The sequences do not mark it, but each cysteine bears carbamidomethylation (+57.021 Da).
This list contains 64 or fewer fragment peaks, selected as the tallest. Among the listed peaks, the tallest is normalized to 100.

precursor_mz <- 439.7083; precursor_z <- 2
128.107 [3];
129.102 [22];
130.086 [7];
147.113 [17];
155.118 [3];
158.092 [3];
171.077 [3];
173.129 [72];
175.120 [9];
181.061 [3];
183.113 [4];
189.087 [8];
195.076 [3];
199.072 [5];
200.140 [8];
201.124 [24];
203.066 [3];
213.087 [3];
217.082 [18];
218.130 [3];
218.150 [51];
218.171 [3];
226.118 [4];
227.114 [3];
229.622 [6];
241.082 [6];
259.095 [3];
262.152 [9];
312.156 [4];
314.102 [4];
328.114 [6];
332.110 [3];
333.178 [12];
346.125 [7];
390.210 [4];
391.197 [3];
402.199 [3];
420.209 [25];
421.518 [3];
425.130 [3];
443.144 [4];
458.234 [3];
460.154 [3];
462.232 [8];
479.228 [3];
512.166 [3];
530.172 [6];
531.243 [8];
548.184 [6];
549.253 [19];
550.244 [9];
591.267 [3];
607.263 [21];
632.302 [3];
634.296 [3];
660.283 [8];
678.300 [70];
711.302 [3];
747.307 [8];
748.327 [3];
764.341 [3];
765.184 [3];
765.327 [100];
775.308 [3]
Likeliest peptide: ISEQ(+0.98)SDAK
Posterior probability: 99%
PTMs: deamidation on Q4
Calculated mass: 877.4029 Da
Share of listed intensity explained: 75%
Bond coverage: 7 of 7
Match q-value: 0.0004
Source protein: ATP synthase F(1) complex subunit alpha, mitochondrial (ATP5F1A, P25705)
Taxon: Homo sapiens
Precursor neutral mass: 877.402 Da
Fragment annotation: y7 (765.33), a2 (173.13), y6 (678.30), y2 (218.15), y4 (420.21), b2 (201.12), y1-H2O (129.10), y5 (549.25), SE internal (217.08), y1 (147.11), y3 (333.18), y6-H2O (660.28), SE-CO internal (189.09), y5-H2O (531.24), y2-H2O (200.14), SEQ(+0.98) internal (346.13), y1-NH3 (130.09), SEQ(+0.98)-H2O internal (328.11), EQ(+0.98)-H2O internal (241.08), SE-H2O internal (199.07), b3-H2O (312.16), b2-H2O (183.11), y4-H2O (402.20), Q(+0.98)SD internal (332.11), EQ(+0.98) internal (259.10), SD internal (203.07)

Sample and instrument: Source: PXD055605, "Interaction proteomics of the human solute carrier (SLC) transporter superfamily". Material from Homo sapiens was analysed. Recorded for this sample: strain: HEK 293 Jump In T-REx; material: cells; genotype: overexpression of strep-HA-tagged SLC15A3; treatment: doxycycline induction; dose: 1 µg/mL doxycycline; time: 24 h induction; medium: high-glucose DMEM with 10% FBS; extract: StrepTactin affinity purification. Digestion was done with trypsin. Fragmentation was carried out by HCD, with Q Exactive as the instrument.